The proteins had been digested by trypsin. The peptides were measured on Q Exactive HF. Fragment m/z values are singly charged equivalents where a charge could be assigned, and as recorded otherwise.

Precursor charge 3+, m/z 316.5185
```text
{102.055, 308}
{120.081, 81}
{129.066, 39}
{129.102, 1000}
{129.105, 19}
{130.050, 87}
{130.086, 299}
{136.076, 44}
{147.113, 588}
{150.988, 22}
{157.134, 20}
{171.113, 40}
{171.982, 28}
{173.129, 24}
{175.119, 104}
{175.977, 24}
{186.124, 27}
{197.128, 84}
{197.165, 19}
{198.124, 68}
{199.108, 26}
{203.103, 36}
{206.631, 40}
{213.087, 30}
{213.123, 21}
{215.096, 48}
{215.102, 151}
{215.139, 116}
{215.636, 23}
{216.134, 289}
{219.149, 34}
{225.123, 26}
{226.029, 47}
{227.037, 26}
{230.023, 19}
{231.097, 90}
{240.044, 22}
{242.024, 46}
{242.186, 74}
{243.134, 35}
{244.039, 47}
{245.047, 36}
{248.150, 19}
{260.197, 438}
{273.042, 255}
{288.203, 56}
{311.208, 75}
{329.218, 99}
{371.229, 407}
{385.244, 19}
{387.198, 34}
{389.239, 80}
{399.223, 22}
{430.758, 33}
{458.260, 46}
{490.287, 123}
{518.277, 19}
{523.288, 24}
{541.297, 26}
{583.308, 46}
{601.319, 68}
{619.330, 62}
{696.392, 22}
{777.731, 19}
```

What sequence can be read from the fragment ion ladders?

Neutral precursor mass: 946.534 Da, from m/z 316.5185 at charge 3+.

y fragments, read from the C-terminus, starting with one water and one proton (19.018):
y1 147.113: +128.095 = K
y2 260.197: +113.084 = L/I
y3 389.239: +129.042 = E
y4 490.287: +101.048 = T
y5 619.330: +129.043 = E
From the end of the y ladder to the whole peptide (MH+): 328.21 = a gap (residues unknown)

Reading the b ions from the N-terminus, with a proton (1.007) as the start:
b2 216.134: +215.127 = possibly K + S (order not shown)
b3 329.218: +113.084 = L/I
b4 458.260: +129.042 = E

From these steps alone: [215.127]LETELK. L = Leu or Ile.

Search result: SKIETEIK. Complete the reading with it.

215.127 Da is SK, whose residues add up to 215.127.
The peptide's calculated mass is 946.534 Da.

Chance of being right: 99%
Peak labels: 102.06 is immonium E; 129.10 is y1-H2O; 130.09 is y1-NH3; 147.11 is y1; 198.12 is b2-H2O; 199.11 is b2-NH3; 203.10 is int ET-CO; 213.09 is int ET-H2O; 215.14 is int IE-CO; 216.13 is b2; 225.12 is int IE-H2O; 231.10 is int ET; 242.19 is y2-H2O; 243.13 is int IE; 260.20 is y2; 311.21 is b3-H2O; 329.22 is b3; 371.23 is y3-H2O; 389.24 is y3; 430.76 is y7^2; 458.26 is b4; 490.29 is y4; 541.30 is b5-H2O; 601.32 is y5-H2O; 619.33 is y5